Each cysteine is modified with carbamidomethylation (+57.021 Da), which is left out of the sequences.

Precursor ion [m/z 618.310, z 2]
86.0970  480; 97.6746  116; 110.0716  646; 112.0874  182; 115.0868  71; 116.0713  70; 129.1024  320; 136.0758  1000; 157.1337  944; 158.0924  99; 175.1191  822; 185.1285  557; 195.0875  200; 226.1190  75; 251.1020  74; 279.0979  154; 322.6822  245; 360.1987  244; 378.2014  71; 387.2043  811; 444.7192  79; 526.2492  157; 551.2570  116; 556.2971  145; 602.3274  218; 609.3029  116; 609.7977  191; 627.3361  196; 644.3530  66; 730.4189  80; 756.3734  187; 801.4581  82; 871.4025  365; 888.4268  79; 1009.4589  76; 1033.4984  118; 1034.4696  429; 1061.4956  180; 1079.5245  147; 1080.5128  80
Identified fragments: 86.0970 = Imm-L/I, 112.0874 = Imm-R-17, 136.0758 = Imm-Y, 157.1337 = a2, 158.0924 = y1-17, 175.1191 = y1, 185.1285 = b2, 251.1020 = internal-YD-28, 279.0979 = internal-YD, 322.6822 = y6^2+, 360.1987 = y3, 378.2014 = y7-18^2+, 387.2043 = y7^2+, 444.7192 = y8^2+, 526.2492 = y9^2+, 556.2971 = y5-17, 609.3029 = precursor-18^2+, 609.7977 = precursor-17^2+, 627.3361 = y6-17, 644.3530 = y6, 756.3734 = y7-17, 871.4025 = y8-17, 888.4268 = y8, 1033.4984 = a10, 1034.4696 = y9-17, 1061.4956 = b10
Peptide: ALYDEAGRGQR
Probability: 99%
Close rivals: none in contention
Modified residues: none; Calculated mass: 1234.6054 Da; Share of listed intensity explained: 78%; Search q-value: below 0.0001; Protein: Enoyl-CoA hydratase/isomerase domain-containing protein (LtaPh_3633800, A0A640KUU3); Observed mass: 1234.605 Da

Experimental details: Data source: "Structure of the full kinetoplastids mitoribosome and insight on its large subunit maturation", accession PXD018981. The study's record names Leishmania tarentolae and Trypanosoma cruzi cruzi. The proteins were cleaved with trypsin. The fragmentation method was HCD, and the measurements were made on Q Exactive.